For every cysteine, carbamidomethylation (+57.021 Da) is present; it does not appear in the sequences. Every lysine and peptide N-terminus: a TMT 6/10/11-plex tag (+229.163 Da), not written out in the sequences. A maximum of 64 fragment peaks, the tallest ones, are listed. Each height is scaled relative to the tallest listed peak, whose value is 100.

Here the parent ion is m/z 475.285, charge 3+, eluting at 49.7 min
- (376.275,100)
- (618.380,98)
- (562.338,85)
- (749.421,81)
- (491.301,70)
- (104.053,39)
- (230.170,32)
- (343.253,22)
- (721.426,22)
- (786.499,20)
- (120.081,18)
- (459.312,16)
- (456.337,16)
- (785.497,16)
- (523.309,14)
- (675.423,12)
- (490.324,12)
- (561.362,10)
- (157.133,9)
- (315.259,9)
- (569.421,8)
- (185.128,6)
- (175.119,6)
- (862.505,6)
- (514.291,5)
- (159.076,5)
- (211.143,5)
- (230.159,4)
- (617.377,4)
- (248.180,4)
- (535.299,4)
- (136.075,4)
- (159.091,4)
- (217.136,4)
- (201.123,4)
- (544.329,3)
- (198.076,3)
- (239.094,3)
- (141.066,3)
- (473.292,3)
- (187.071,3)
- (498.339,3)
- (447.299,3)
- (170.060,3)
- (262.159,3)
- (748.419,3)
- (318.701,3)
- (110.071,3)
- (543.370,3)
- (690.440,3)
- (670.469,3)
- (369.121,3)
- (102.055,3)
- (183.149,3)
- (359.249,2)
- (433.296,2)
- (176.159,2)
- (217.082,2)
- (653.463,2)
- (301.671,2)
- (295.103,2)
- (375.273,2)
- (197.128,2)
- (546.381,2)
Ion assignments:
  104.05 M immonium
  120.08 F immonium
  157.13 int(LA-CO)
  159.08 int(AD-CO)
  185.13 int(LA)
  187.07 int(AD)
  230.17 whole tag
  315.26 a1+
  343.25 b1+
  359.25 y1-NH3+
  376.28 y1+
  473.29 y2-H2O+
  490.32 b2+
  491.30 y2+
  544.33 y3-H2O+
  561.36 b3+
  562.34 y3+
  618.38 b4+
  675.42 y4+
  721.43 a5+
  749.42 b5+
  862.51 b6+
Putative peptide: IFAGMLADK - 0.99
Modifications: only the fixed ones
Chemical formula: C60[13C]8H112N12[15N]2O16S
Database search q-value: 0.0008

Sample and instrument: Sample: Oceanidesulfovibrio marinus. Sample conditions: run type: fraction series; strain: CS1; material: cells. enzyme=trypsin. Instrument: Q Exactive Plus (fragmentation by HCD).